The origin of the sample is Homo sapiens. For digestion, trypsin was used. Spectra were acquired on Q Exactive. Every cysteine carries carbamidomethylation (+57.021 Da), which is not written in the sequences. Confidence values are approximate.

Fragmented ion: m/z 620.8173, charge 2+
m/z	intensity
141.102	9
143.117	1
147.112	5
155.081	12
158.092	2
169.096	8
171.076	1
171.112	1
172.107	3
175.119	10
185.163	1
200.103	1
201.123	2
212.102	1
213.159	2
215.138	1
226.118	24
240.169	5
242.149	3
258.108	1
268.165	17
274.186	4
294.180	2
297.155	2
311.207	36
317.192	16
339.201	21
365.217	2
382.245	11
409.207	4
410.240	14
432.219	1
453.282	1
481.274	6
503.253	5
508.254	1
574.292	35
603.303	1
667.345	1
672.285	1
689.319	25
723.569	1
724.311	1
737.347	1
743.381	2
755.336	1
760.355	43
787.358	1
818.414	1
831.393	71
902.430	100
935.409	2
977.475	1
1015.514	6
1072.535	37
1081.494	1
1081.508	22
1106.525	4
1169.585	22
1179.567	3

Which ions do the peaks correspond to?
  175.119 y1 +R
  317.192 y3 +AA
  432.219 y4 +D
  503.253 y5 +A
  574.292 y6 +A
  689.319 y7 +D
  760.355 y8 +A
  831.393 y9 +A
  902.430 y10 +A
  1015.514 y11 +L
  1072.535 y12 +G
  1169.585 y13 +P
  169.096 b2 +AP
  226.118 b3 +G
  339.201 b4 +L
  410.240 b5 +A
  481.274 b6 +A
  667.345 b8 +AD
  158.092 y1-NH3
  141.102 a2
  311.207 a4
  382.245 a5
  453.282 a6
  143.117 int GL-CO
  155.081 int PG
  171.112 int GL
  242.149 int GLA
  258.108 int AAD
  268.165 int PGL

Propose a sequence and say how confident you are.
APGLAAADAADAAR
Match confidence: confident, 99%